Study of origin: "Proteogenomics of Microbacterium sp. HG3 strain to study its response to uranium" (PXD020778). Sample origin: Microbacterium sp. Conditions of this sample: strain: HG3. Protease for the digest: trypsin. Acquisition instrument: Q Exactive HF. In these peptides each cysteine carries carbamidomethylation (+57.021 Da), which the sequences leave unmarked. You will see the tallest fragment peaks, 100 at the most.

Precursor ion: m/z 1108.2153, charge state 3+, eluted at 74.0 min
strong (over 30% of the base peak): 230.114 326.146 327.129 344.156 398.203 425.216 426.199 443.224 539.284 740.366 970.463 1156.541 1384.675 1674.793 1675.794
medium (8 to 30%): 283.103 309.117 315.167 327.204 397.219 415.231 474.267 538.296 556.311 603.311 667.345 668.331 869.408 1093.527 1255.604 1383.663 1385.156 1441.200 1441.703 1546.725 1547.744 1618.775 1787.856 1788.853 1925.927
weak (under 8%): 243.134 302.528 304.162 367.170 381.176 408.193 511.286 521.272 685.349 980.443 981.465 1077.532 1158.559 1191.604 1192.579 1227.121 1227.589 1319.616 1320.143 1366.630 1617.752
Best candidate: QTNVIEGEAGGITQHIGAYQVWTEHEGIER
Match confidence: fairly high, 90%
Modifications: none
Formula: C144H220N42O49
Calculated monoisotopic mass: 3321.6014 Da
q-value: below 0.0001
Source protein: Translation initiation factor IF-2 (infB, A0AAJ5SH03)
Location: 436-465
Residues whose order the peaks leave open: Q1-T2, G7-I12, T13-H15, G27-I28, E29-R30
Labelled peaks:
m/z 230.11: b2
m/z 243.13: internal-IE
m/z 304.16: y2
m/z 315.17: internal-TNV
m/z 326.15: b3-18
m/z 327.13: b3-17
m/z 327.20: internal-NVI
m/z 344.16: b3
m/z 367.17: internal-TQH
m/z 415.23: a4
m/z 425.22: b4-18
m/z 426.20: b4-17
m/z 443.22: b4
m/z 474.27: y4
m/z 538.30: b5-18
m/z 539.28: b5-17
m/z 556.31: b5
m/z 603.31: y5
m/z 667.35: b6-18
m/z 668.33: b6-17
m/z 685.35: b6
m/z 740.37: y6
m/z 869.41: y7
m/z 970.46: y8
m/z 981.47: b10-18
m/z 1077.53: y18(2+)
m/z 1156.54: y9
m/z 1227.59: b23(2+)
m/z 1255.60: y10
m/z 1319.62: y24(2+)
m/z 1366.63: y11-17
m/z 1383.66: y11
m/z 1546.73: y12
m/z 1617.75: y13
m/z 1674.79: y14
m/z 1675.79: y14 isotope
m/z 1787.86: y15
m/z 1788.85: y15 isotope